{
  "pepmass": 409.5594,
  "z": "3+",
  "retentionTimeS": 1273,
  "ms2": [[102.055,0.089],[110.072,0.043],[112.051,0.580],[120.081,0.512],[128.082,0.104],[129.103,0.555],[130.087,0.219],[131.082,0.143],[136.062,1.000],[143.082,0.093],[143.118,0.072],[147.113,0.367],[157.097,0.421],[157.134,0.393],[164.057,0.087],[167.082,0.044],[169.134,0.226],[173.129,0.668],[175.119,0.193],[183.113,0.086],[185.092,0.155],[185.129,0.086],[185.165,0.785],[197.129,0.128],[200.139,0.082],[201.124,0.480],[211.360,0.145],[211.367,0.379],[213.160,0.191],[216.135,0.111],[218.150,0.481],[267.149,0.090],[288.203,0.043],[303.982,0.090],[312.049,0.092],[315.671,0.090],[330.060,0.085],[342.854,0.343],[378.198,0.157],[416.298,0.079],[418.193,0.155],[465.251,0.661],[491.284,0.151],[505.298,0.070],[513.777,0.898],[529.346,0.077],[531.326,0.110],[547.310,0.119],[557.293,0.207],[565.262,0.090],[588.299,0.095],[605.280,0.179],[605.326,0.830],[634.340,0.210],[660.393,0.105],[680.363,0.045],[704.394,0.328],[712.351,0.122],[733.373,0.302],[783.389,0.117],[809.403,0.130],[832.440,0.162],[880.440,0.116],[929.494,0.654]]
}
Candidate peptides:
#1 ISPPVKEEEAK (prob. 99%)
Molecular formula: C54H91N13O19
Precursor error: +0.8 ppm
Share of listed intensity explained: 41%
Backbone bonds with an ion: 8 of 10
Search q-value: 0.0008
Source protein: Zinc finger CCCH domain-containing protein 14 (Zc3h14, Q8BJ05)
Taxon: Mus musculus
Measured neutral mass: 1225.656 Da
Order not shown by the fragments: none
Marked peaks: 513.78: y9 2+, 173.13: a2, 465.25: y8 2+, 929.49: y8, 129.10: y1-H2O, 218.15: y2, 201.12: b2, 147.11: y1, 342.85: y9 3+, 733.37: y6, 130.09: y1-NH3, 557.29: y10 2+, 605.28: y5, 832.44: y7, 712.35: internal PVKEEE, 102.06: immonium E, 183.11: b2-H2O, 200.14: y2-H2O, 680.36: internal PPVKEE

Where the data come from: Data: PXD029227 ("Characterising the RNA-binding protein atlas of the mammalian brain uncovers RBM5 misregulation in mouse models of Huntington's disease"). The sample is from Mus musculus. Sample conditions: material: brain hemisphere dissociated cells; genotype: wild type (R6/2 littermate); treatment: UV cross-linked (254 nm); extract: oligo(dT) pull-down of RNA-bound peptides; method: Q Exactive HF, C18 nanoLC, DDA. The proteins were cleaved with trypsin. The technique used to fragment the peptides was HCD.